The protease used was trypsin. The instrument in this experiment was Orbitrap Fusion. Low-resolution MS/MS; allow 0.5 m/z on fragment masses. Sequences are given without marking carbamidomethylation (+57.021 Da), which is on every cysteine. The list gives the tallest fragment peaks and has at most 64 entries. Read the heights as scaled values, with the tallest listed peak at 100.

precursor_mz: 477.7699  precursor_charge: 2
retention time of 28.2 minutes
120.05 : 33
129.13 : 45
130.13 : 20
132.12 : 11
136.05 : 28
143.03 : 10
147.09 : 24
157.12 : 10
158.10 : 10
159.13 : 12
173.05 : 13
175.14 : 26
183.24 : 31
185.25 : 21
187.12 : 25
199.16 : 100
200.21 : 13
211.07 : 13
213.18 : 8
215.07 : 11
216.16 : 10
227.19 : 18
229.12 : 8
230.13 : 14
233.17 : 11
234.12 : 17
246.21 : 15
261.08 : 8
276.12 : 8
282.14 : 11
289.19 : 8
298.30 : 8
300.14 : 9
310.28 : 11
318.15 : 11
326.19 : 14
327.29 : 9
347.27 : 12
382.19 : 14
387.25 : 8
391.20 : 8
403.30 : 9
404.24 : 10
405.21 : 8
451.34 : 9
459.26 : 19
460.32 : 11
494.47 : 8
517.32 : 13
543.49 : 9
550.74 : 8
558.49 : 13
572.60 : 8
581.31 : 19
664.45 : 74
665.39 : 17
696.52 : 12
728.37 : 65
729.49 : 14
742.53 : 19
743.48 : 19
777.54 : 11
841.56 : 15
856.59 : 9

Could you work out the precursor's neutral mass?
Take the m/z, subtract 1.00728, multiply what remains by 2, and you get 953.525 Da.

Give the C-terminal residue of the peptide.
Residue: lysine (K).

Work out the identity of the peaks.
- 147.09: y(1)
- 234.12: y(2)
- 347.27: y(3)
- 494.47: y(4)
- 581.31: y(5)
- 728.37: y(6)
- 841.56: y(7)
- 227.19: b(2)
- 129.13: y(1)-H2O
- 199.16: a(2)
- 120.05: F immonium
- 729.49: y(6) M+1

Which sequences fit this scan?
{"IIFSM[+15.9949]LSK": "99%"}

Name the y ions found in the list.
y1, y2, y3, y4, y5, y6 and y7.

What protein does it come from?
Uncharacterized protein BU473 (BU473, P57545), residues 58 to 65.